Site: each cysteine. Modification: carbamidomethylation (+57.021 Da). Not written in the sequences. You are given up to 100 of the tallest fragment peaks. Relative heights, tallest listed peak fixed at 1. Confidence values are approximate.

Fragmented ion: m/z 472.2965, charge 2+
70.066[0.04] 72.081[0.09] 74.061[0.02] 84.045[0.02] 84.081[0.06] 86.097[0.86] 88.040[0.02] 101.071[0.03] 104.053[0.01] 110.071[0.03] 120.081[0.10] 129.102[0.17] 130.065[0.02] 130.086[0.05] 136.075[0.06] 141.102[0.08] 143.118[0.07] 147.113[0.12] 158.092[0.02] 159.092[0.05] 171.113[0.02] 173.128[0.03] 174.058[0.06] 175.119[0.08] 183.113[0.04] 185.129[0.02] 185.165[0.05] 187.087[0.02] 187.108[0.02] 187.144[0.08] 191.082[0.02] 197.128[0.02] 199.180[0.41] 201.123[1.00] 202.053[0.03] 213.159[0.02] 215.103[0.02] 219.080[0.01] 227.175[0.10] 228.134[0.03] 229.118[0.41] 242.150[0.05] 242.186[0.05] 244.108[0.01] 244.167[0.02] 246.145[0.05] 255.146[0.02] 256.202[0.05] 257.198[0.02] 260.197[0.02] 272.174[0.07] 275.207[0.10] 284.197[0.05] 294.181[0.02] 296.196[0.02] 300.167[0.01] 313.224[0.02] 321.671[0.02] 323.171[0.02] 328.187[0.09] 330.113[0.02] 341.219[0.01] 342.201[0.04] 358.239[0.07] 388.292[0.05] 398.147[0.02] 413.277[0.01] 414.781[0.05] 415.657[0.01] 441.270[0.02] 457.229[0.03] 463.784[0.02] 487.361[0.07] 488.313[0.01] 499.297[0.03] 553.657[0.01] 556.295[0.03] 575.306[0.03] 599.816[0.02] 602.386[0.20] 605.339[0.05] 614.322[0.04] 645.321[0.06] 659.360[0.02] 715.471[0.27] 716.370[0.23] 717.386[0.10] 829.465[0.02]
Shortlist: {"DLLDVIKK": "firm, 99%"}
Modified residues: none; Chemical formula: C43H78N10O13; From protein: S-adenosylmethionine synthase (PSYICH_LOCUS13499, A0A9P0D1E4); Residues: 353-360; Species: Psylliodes chrysocephalus; Measured neutral mass: 942.578 Da; Stretches of unproven order: none
Labelled peaks:
y1 147.113
y2 275.207
y3 388.292
y4 487.361
y5 602.386
y6 715.471
y6++ 358.239
y7++ 414.781
b2 229.118
b3 342.201
b4 457.229
b5 556.295
y1-H2O 129.102
y1-NH3 130.086
y2-H2O 257.198
a1 88.040
a2 201.123
precursor-NH3++ 463.784
int(VI-CO) 185.165
int(DV-CO) 187.108
int(LL-CO) 199.180
int(VI) 213.159
int(DV) 215.103
int(LL) 227.175
int(IK) 242.186
int(LDV) 328.187
int(LLDV) 441.270
imm(V) 72.081
imm(K-NH3) 84.081
imm(L/I) 86.097

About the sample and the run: The specimen is from Psylliodes chrysocephalus. The sample: material: whole body, adult females (pool of 4). Enzyme: trypsin. Instrument = Q Exactive; fragmentation = HCD.